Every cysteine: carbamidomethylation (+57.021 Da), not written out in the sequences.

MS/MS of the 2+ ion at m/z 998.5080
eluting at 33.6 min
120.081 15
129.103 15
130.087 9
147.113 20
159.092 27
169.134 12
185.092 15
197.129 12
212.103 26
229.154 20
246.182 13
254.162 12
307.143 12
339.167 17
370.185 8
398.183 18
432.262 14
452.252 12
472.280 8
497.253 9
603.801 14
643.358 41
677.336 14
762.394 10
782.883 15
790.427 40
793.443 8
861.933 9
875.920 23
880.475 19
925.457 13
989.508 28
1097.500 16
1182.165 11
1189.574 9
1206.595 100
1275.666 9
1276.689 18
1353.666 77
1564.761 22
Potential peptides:
- RPPPMLTSPNDFPNWVK	99%
Elemental formula: C92H138N24O24S
Precursor mass error: -1.1 ppm
Intensity explained: 80%
Cleavages seen: 8 of 16
Specificity: one end was not made by the enzyme
Order not shown by the fragments: R1-P2, P3-T7, P9-D11, P13-N14
Explained peaks: 147.113 is y(1), 246.182 is y(2), 432.262 is y(3), 643.358 is y(5), 790.427 is y(6), 254.162 is b(2), 793.443 is b(7), 880.475 is b(8), 1206.595 is b(11), 603.801 is b(11)^2, 1353.666 is b(12), 677.336 is b(12)^2, 1564.761 is b(14), 782.883 is b(14)^2, 875.920 is b(15)^2, 925.457 is b(16)^2, 129.103 is y(1)-18, 130.087 is y(1)-17, 229.154 is y(2)-17, 1189.574 is b(11)-17, 989.508 is parent-18^2, 185.092 is int(SP), 212.103 is int(PN), 398.183 is int(PNW), 497.253 is int(PNWV), 120.081 is immonium F, 159.092 is immonium W

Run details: The specimen is from Saccharomyces cerevisiae. Conditions of this sample: material: affinity-purified protein complexes from cell lysate; medium: YPD rich medium; time: grown to OD600 1.0; extract: anti-FLAG or IgG bead affinity purification, on-bead trypsin digest. Protease used: trypsin. Spectra were recorded on Q Exactive HF using HCD fragmentation.